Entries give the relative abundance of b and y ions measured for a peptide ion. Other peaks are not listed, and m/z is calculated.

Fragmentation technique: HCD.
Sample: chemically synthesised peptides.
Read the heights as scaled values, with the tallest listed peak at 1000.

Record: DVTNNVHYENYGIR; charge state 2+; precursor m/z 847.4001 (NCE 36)
```
175.119=210 = y1
215.103=243 = b2
316.150=112 = b3
345.224=86 = y3
430.193=44 = b4
508.288=59 = y4
526.251=271 = y8++
544.236=140 = b5
575.786=34 = y9++
622.331=223 = y5
632.807=33 = y10++
643.305=57 = b6
689.829=27 = y11++
740.352=34 = y12++
751.373=322 = y6
780.363=33 = b7
914.437=861 = y7
1051.496=1000 = y8
1150.564=227 = y9
1186.512=26 = b10
1264.607=130 = y10
1378.650=102 = y11
1479.698=65 = y12
```

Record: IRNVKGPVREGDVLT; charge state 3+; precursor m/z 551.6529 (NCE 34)
```
120.066=122 = y1
233.150=29 = y2
270.192=7 = b2
306.203=3 = b5++
334.714=8 = b6++
383.240=1 = b7++
384.235=8 = b3
483.304=18 = b4
510.825=10 = b9++
575.346=6 = b10++
603.857=5 = b11++
611.399=22 = b5
661.370=1000 = b12++
668.420=6 = b6
710.905=321 = b13++
767.447=126 = b14++
1042.553=5 = y10
```

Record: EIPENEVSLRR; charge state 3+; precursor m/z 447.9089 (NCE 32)
```
175.119=87 = y1
222.656=2 = y3++
243.134=35 = b2
266.172=5 = y4++
315.706=52 = y5++
331.220=4 = y2
380.227=19 = y6++
437.249=296 = y7++
444.304=5 = y3
501.770=407 = y8++
531.336=21 = y4
550.296=1000 = y9++
606.838=2 = y10++
630.405=15 = y5
759.447=4 = y6
873.490=10 = y7
1002.533=4 = y8
```

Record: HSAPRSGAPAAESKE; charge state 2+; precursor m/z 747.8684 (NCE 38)
```
225.098=767 = b2
276.155=780 = y2
296.135=182 = b3
363.187=589 = y3
382.694=86 = b8++
431.220=161 = b9++
466.738=431 = b10++
492.230=116 = y4
502.257=549 = b11++
566.778=626 = b12++
610.294=196 = b13++
674.342=180 = b14++
731.357=128 = y7
764.380=449 = b8
932.470=372 = b10
1003.507=516 = b11
1132.549=1000 = b12
1199.601=306 = y12
1219.581=263 = b13
1270.639=392 = y13
1357.671=264 = y14
```